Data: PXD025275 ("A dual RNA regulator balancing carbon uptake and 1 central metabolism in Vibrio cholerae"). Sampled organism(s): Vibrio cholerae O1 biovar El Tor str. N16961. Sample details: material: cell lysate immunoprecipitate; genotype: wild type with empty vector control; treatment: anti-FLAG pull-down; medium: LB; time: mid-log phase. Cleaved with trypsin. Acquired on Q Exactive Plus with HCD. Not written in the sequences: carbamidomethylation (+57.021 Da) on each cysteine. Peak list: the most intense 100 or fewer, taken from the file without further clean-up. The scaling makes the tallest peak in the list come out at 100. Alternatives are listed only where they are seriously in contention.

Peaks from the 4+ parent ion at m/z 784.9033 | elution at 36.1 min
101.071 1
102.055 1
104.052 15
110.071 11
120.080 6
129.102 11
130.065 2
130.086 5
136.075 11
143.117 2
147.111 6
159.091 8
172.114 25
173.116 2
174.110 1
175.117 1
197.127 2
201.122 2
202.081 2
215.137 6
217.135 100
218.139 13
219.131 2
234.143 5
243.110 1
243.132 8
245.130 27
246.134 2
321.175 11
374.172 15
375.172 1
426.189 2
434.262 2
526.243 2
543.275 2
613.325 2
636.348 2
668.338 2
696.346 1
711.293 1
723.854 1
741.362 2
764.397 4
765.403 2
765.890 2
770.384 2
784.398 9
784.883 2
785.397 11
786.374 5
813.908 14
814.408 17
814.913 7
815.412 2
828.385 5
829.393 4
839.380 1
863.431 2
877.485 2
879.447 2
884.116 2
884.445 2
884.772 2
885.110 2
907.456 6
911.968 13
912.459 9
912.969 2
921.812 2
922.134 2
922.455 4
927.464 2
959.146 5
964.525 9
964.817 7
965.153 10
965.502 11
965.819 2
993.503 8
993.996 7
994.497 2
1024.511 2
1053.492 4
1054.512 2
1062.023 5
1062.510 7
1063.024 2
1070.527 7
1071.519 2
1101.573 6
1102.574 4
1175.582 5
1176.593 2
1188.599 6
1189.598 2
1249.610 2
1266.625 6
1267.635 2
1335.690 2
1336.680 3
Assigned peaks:
y1+ 147.111
y2+ 234.143
y3+ 321.175
y4+ 434.262
y6+ 636.348
y7+ 764.397
y8+ 877.485
y9+ 964.525
y10+ 1101.573
y11+ 1188.599
y12+ 1335.690
y12++ 668.338
y15++ 813.908
y16++ 863.431
y17++ 911.968
y18++ 993.503
y19++ 1062.023
y21++ 1175.582
y24+++ 884.116
y25+++ 921.812
y26+++ 964.817
b2+ 245.130
b3+ 374.172
y1-H2O+ 129.102
y1-NH3+ 130.086
b7-NH3+ 770.384
a2+ 217.135
PV internal 197.127
LS internal 201.122
SN internal 202.081
TI internal 215.137
IE internal 243.132
immonium Q 101.071
immonium E 102.055
immonium M 104.052
immonium H 110.071
immonium F 120.080
immonium Y 136.075
a2+ iso1 218.139
b2+ iso1 246.134
b3+ iso1 375.172
y7+ iso1 765.403
y15++ iso1 814.408
y15++ iso2 814.913
y15++ iso3 815.412
y24+++ iso1 884.445
y24+++ iso2 884.772
y24+++ iso3 885.110
y26+++ iso1 965.153
y18++ iso1 993.996
y18++ iso2 994.497
y10+ iso1 1102.574
y11+ iso1 1189.598
Interpretation: MIELSNVNLHYPVPGHFSHSLQTTISSK
Certainty: very high
PTMs: none
Monoisotopic mass: 3135.5812 Da
Share of listed intensity explained: 70%
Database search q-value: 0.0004
Order not fixed by the main ion series: M1-I2, S5-V7, N8-L9, P14-H16